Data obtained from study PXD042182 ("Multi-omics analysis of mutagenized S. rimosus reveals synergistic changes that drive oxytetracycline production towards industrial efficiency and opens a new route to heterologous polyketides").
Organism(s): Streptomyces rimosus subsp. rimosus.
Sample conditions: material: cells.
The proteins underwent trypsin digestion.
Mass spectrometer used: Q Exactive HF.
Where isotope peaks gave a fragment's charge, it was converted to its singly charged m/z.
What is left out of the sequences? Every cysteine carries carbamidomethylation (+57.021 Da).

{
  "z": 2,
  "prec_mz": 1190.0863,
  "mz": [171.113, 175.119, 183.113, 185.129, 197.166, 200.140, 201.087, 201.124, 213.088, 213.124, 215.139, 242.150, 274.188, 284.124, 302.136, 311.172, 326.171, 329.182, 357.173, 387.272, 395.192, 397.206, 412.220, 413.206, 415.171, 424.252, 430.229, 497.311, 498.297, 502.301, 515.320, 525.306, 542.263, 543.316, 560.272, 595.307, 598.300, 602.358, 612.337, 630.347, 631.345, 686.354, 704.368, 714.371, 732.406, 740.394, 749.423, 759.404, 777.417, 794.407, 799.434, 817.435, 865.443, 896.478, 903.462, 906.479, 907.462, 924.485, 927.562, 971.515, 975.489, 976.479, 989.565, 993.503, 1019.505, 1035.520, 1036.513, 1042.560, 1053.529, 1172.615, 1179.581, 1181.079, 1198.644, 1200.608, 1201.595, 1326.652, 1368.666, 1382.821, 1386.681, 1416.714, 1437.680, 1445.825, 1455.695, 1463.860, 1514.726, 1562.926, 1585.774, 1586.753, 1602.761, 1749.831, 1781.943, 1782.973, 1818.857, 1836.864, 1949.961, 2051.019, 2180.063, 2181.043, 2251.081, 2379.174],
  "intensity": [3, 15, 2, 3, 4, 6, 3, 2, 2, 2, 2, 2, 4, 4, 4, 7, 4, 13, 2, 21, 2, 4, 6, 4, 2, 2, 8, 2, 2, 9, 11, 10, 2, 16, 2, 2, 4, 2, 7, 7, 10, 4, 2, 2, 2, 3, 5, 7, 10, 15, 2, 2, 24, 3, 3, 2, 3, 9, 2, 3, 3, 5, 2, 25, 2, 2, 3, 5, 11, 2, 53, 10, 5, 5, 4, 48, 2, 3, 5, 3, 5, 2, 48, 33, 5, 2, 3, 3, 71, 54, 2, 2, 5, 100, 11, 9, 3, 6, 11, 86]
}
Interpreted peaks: 175.119: y1+ +R | 274.188: y2+ +V | 387.272: y3+ +I | 502.301: y4+ +D | 631.345: y5+ +E | 794.407: y6+ +Y | 865.443: y7+ +A | 993.503: y8+ +Q | 1179.581: y9+ +W | 1326.652: y10+ +F | 1455.695: y11+ +E | 1602.761: y12+ +F | 1749.831: y13+ +F | 1836.864: y14+ +S | 1949.961: y15+ +L | 975.489: y15++ | 2180.063: y17+ +ET | 2251.081: y18+ +A | 200.140: b2+ +KA | 329.182: b3+ +E | 430.229: b4+ +T | 543.316: b5+ +L | 630.347: b6+ +S | 777.417: b7+ +F | 924.485: b8+ +F | 1053.529: b9+ +E | 1200.608: b10+ +F | 1386.681: b11+ +W | 1514.726: b12+ +Q | 1585.774: b13+ +A | 976.479: y8-NH3+ | 1437.680: y11-H2O+ | 1818.857: y14-H2O+ | 183.113: b2-NH3+ | 311.172: b3-H2O+ | 412.220: b4-H2O+ | 413.206: b4-NH3+ | 525.306: b5-H2O+ | 612.337: b6-H2O+ | 759.404: b7-H2O+ | 906.479: b8-H2O+ | 907.462: b8-NH3+ | 1035.520: b9-H2O+ | 1036.513: b9-NH3+ | 1368.666: b11-H2O+ | 515.320: a5+ | 749.423: a7+ | 1181.079: prec-H2O++ | 2379.174: prec+ | 201.087: internal AE | 201.124: internal LS | 215.139: internal TL | 284.124: internal AET-H2O | 302.136: internal AET
Hits:
- KAETLSFFEFWQAYEDIVR | 0.99
Mods: none | Cleavages seen: 18 of 18 | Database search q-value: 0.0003 | Order taken from the database: none